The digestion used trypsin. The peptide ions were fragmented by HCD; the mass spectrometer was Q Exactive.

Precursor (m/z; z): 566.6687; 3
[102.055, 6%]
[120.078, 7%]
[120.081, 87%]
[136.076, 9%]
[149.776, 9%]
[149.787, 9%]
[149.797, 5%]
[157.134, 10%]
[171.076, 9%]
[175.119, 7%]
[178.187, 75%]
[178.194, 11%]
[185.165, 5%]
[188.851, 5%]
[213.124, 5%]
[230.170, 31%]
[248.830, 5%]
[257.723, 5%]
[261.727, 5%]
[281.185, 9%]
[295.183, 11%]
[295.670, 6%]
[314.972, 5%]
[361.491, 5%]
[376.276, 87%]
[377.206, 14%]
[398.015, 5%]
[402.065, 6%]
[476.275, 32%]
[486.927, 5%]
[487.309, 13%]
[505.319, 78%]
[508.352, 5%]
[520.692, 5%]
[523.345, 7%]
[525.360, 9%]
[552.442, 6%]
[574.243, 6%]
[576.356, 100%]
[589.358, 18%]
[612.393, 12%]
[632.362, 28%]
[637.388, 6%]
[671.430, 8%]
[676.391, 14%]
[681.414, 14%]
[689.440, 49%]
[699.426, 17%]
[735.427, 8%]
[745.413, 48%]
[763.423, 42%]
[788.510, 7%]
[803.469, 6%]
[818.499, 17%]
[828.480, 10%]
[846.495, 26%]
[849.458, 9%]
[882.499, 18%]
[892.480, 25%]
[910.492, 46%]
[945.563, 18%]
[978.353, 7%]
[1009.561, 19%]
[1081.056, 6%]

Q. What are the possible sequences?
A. (tmt)-M(ox)VLSSFVLAEK(tmt)
Confidence: firm, 99%

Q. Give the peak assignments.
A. 102.055 [imm(E)]; 120.081 [imm(F)]; 230.170 [whole tag]; 376.276 [y1+]; 377.206 [b1+]; 476.275 [b2+]; 487.309 [y2-H2O+]; 505.319 [y2+]; 525.360 [b3-CH4SO+]; 576.356 [y3+]; 589.358 [b3+]; 612.393 [b4-CH4SO+]; 671.430 [y4-H2O+]; 676.391 [b4+]; 689.440 [y4+]; 699.426 [b5-CH4SO+]; 735.427 [a5+]; 745.413 [b5-H2O+]; 763.423 [b5+]; 788.510 [y5+]; 846.495 [b6-CH4SO+]; 882.499 [a6+]; 892.480 [b6-H2O+]; 910.492 [b6+]; 945.563 [b7-CH4SO+]; 1009.561 [b7+]